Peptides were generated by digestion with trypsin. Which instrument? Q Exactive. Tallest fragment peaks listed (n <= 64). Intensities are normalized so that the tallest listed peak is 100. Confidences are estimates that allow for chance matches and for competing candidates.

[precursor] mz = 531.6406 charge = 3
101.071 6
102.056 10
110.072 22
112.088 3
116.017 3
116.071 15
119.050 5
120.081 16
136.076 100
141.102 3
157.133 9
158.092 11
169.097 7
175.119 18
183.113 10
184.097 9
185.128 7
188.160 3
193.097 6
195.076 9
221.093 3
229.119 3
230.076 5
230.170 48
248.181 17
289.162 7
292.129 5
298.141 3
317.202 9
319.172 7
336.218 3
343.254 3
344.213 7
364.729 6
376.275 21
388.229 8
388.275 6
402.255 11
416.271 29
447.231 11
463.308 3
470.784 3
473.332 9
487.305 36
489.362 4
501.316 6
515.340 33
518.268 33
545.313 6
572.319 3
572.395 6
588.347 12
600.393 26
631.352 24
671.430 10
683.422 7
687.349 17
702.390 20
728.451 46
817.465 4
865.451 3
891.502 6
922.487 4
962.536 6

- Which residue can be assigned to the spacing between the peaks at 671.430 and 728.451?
  A residue mass of 57.021, that of glycine (G), matches the observed gap of 57.021.

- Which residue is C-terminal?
  Residue: arginine (R).

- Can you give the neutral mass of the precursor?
  The neutral mass is 1591.900 Da, from (m/z − 1.00728) × 3.

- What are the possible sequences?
  [+229.1629]-SVAIAGYALAQSGR
Confidence: 99%
Lower-ranked matches: -

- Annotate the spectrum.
  imm Q 101.071, imm R-NH3 112.088, imm Y 136.076, internal-AI-CO 157.133, y1-NH3 158.092, y1 175.119, internal-AI 185.128, internal-GY-CO 193.097, internal-GY 221.093, cleaved tag 230.170, internal-AGY 292.129, b1 317.202, y3 319.172, a2 388.275, b2 416.271, y4 447.231, b3 487.305, y5 518.268, a4 572.395, b4 600.393, y6 631.352, b5 671.430, y7 702.390, b6 728.451, y8 865.451

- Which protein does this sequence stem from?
  Complement C3 (C3, A0ABI8ASK7), residues 1189 to 1202.